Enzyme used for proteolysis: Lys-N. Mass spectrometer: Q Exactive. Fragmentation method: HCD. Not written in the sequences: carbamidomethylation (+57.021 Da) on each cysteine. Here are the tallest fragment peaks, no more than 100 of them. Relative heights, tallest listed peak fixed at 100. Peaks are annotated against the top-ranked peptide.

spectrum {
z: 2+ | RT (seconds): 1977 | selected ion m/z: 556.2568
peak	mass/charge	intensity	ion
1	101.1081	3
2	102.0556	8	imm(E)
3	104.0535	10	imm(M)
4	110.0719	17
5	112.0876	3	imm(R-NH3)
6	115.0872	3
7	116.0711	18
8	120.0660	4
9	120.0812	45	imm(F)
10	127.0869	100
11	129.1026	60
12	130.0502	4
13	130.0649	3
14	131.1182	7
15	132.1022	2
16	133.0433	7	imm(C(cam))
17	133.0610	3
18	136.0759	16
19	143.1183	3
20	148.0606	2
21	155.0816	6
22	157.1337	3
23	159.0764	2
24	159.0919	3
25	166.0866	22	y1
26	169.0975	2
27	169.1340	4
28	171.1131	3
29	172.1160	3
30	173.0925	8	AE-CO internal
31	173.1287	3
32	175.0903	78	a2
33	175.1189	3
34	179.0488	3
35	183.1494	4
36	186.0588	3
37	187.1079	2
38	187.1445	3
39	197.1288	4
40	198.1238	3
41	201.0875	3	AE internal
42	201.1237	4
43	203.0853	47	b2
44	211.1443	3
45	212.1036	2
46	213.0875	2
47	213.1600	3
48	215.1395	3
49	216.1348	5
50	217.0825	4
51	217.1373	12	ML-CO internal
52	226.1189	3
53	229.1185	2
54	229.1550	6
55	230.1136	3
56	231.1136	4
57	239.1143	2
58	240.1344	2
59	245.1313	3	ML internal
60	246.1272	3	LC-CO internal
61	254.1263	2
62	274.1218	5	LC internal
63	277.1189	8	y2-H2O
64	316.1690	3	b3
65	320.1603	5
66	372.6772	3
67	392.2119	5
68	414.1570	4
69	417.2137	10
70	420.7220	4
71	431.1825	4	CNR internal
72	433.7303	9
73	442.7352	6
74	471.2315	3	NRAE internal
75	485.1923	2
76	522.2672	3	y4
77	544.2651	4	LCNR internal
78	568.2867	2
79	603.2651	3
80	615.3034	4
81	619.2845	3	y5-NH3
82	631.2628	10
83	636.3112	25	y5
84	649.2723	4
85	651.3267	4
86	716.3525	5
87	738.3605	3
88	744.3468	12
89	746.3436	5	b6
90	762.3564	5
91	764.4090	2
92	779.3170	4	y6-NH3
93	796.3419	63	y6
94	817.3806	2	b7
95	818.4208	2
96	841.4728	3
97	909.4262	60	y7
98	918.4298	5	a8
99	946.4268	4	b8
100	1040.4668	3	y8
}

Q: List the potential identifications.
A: AMLCNRAEF
Assignment confidence: very strong

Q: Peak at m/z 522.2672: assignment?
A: m/z 522.2672 is assigned as y4, that is, the last 4 residues (RAEF), charge 1+.

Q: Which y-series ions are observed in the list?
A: y1, y4, y5, y6, y7 and y8.

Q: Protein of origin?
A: Cation_ATPase_N domain-containing protein (A0A1I8IUH4), residues 313 to 321 (other genes whose proteins hold it: 9).